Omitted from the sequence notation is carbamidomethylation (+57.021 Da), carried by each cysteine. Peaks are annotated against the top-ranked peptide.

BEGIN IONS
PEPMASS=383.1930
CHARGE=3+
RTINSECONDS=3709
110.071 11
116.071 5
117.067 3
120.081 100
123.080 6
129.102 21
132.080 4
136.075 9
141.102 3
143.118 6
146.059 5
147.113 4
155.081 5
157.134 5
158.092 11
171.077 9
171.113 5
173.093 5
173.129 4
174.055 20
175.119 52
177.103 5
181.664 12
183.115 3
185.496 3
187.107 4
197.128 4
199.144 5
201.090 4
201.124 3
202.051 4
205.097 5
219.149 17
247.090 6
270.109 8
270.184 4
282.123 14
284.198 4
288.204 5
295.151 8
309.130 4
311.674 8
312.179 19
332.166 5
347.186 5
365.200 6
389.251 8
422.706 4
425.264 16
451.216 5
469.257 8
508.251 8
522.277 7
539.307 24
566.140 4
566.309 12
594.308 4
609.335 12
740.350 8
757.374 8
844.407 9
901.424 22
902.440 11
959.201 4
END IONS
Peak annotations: y(1) 175.119, y(2) 312.179, y(3) 425.264, y(4) 539.307, y(5) 757.374, y(6) 844.407, y(6)²⁺ 422.706, y(7) 901.424, y(7)²⁺ 451.216, y(1)-NH3 158.092, y(2)-NH3 295.151, y(4)-NH3 522.277, y(5)-NH3 740.350, a(2) 219.149, internal FG-CO 177.103, internal FG 205.097, imm H 110.071, imm F 120.081
Match: VFGSW[+31.9898]NLHR (fairly confident)
Elemental formula: C52H74N16O14
Error: +0.1 ppm
Intensity explained: 53%
Bond coverage: 7 of 8
Protein: Probable multifunctional mycocerosic acid synthase membrane-associated Mas (mas, I6Y231)
Location: 1876-1884
Organism: Mycobacterium tuberculosis
Precursor neutral mass: 1146.557 Da
Order not shown by the fragments: V1-F2

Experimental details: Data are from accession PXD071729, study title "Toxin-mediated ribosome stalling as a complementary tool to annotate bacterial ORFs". Sample organism: Mycobacterium tuberculosis H37Rv. Peptides were produced with trypsin as the protease. Instrument for these spectra: Orbitrap Eclipse.